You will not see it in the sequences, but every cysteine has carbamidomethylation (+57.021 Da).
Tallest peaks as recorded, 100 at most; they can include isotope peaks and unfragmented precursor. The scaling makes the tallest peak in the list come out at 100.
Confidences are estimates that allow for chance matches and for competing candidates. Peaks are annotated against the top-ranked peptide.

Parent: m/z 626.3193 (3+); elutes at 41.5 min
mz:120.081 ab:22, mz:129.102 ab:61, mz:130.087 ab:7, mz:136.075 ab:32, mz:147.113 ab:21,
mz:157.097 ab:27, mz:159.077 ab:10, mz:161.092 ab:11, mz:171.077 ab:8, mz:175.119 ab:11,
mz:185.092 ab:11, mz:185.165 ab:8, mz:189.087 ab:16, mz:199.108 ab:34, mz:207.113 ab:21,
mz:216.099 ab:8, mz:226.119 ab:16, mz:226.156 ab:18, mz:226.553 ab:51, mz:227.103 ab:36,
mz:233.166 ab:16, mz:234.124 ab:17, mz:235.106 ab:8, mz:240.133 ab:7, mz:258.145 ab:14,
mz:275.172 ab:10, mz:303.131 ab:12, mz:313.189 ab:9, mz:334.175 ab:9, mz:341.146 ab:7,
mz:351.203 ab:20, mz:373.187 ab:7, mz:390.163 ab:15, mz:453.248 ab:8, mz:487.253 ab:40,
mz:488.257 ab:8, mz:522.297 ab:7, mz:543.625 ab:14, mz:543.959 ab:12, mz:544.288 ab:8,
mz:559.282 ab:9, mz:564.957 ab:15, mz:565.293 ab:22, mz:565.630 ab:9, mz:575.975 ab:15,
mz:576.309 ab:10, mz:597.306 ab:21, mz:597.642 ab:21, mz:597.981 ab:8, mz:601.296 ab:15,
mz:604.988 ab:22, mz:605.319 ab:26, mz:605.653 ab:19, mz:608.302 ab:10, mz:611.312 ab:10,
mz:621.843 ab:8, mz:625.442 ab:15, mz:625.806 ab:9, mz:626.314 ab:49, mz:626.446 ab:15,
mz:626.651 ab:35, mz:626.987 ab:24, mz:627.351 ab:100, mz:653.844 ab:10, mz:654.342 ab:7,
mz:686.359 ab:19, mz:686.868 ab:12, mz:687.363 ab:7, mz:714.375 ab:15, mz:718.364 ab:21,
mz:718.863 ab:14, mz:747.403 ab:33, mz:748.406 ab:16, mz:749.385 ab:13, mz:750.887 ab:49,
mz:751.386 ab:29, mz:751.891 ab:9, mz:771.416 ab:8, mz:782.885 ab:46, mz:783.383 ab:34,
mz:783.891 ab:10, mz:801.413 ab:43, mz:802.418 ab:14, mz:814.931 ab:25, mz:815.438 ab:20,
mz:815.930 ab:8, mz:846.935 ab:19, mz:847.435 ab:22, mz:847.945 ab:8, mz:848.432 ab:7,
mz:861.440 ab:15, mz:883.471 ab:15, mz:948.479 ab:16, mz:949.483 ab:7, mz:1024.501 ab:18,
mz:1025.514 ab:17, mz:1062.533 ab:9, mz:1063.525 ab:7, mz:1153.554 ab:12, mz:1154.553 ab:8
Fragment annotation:
- 175.12: y1
- 653.84: y11^2+
- 718.36: y12^2+
- 782.89: y13^2+
- 846.94: y14^2+
- 564.96: y14^3+
- 597.31: y15^3+
- 185.09: b2
- 313.19: b3
- 157.10: b3^2+
- 861.44: y7-18
- 621.84: y11-64^2+
- 750.89: y13-64^2+
- 814.93: y14-64^2+
- 604.99: precursor-64^3+
- 565.29: y14^3+ M+1
- 565.63: y14^3+ M+2
- 597.64: y15^3+ M+1
- 597.98: y15^3+ M+2
- 605.32: precursor-64^3+ M+1
- 605.65: precursor-64^3+ M+2
- 654.34: y11^2+ M+1
- 718.86: y12^2+ M+1
- 751.39: y13-64^2+ M+1
- 751.89: y13-64^2+ M+2
- 783.38: y13^2+ M+1
- 783.89: y13^2+ M+2
- 815.44: y14-64^2+ M+1
- 847.44: y14^2+ M+1
- 847.95: y14^2+ M+2
Leading candidate: SPKEEAAERLETM[+15.9949]LTR
P(correct): 90%
Mods: oxidation on M13
Chemical formula: C77H133N23O29S
Protein: Bacterial trigger factor protein (TF) C-terminus (Ferpe_2037, H9UEZ1)
Organism: Fervidobacterium pennivorans
Stretches of unproven order: A6-T15
Likely co-fragmented peptide: STNFSLNPDQK/2 at m/z 625.80, with y1 147.11, b2 189.09, y2 275.17, b3 303.13, y4 487.25, y5 601.30, y6 714.38, y7 801.41, y8 948.48

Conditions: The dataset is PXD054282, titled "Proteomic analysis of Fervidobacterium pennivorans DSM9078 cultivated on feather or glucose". Source species: Fervidobacterium pennivorans DSM 9078. The proteins had been digested by trypsin. Spectra from Orbitrap Exploris 480.